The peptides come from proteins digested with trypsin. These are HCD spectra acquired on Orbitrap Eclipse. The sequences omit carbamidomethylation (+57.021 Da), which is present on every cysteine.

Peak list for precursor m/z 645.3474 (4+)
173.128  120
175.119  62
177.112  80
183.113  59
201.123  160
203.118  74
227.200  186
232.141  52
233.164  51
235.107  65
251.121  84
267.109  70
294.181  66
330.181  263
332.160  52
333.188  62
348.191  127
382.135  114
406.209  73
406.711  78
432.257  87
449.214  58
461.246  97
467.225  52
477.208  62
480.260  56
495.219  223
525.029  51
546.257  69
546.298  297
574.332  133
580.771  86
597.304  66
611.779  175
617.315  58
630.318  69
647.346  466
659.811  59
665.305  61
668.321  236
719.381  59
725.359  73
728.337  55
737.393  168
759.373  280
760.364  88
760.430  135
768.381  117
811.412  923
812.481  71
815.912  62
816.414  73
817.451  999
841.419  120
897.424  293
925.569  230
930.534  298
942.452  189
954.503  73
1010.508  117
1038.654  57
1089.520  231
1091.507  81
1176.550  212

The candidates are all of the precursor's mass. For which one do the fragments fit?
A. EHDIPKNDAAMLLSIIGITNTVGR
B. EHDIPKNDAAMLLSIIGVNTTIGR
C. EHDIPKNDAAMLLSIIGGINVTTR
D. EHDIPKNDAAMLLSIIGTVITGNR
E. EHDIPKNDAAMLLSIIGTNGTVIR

(A)
Matches among the b and y ions: 16 for A, 13 for B, 12 for C, 12 for D and 12 for E.

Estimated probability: 99%
Fragment assignments:
* 817.45 = y(8)
* 647.35 = y(6)
* 930.53 = y(9)
* 546.30 = y(5)
* 759.37 = b(14)-H2O²⁺
* 668.32 = b(12)²⁺
* 495.22 = b(4)
* 611.78 = b(11)²⁺
* 201.12 = internal LS
* 760.43 = y(7)
* 173.13 = internal LS-CO
* 768.38 = b(14)²⁺
* 382.14 = b(3)
* 432.26 = y(4)
* 1091.51 = b(10)
* 816.41 = b(15)-H2O²⁺+i
* 267.11 = b(2)
* 630.32 = y(6)-NH3
* 546.26 = b(10)²⁺
* 175.12 = y(1)
* 815.91 = b(15)-H2O²⁺
* 477.21 = b(4)-H2O
* 183.11 = internal LS-H2O
* 659.81 = b(12)-NH3²⁺
* 467.23 = a(4)
* 232.14 = y(2)